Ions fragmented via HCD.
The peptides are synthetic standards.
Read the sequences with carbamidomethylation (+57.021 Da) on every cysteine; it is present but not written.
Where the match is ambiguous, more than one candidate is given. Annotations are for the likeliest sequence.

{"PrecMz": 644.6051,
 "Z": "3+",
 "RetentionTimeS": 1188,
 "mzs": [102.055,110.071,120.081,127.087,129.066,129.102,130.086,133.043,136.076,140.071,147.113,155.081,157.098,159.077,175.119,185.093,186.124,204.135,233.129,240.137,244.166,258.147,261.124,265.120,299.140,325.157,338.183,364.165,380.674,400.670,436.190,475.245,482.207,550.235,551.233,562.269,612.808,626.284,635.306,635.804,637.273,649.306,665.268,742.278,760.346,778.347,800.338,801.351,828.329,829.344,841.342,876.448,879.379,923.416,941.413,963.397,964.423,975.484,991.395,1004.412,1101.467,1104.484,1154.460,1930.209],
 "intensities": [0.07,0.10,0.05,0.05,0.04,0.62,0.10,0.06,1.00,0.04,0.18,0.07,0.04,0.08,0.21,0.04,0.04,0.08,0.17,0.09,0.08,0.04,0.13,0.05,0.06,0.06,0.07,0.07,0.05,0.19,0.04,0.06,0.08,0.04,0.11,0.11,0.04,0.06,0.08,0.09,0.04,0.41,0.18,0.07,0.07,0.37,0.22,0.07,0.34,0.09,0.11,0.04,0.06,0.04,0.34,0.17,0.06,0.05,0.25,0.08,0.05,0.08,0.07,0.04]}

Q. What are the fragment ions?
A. 175.119 is y1 +R; 338.183 is y2 +Y; 475.245 is y3 +H; 562.269 is y4 +S; 649.306 is y5 +S; 325.157 is y5(2+); 778.347 is y6 +E; 941.413 is y7 +Y; 1104.484 is y8 +Y; 879.379 is y13(2+); 665.268 is b6; 828.329 is b7 +Y; 991.395 is b8 +Y; 1154.460 is b9 +Y; 760.346 is y6-H2O; 380.674 is y6-H2O(2+); 637.273 is a6; 800.338 is a7; 963.397 is a8; 102.055 is imm(E); 110.071 is imm(H); 133.043 is imm(C(cam)); 136.076 is imm(Y)

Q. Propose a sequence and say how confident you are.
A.
* SSSRSCYYYESSHYR (99%)

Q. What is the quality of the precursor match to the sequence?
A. That is an error of +1.6 ppm, since the calculated m/z is 644.6041.

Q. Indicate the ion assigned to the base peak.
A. The m/z 136.076 peak is imm(Y), meaning the immonium ion of tyrosine.

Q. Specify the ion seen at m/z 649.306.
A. Ion y5 is the peak at m/z 649.306: the last 5 residues (SSHYR), charge 1+.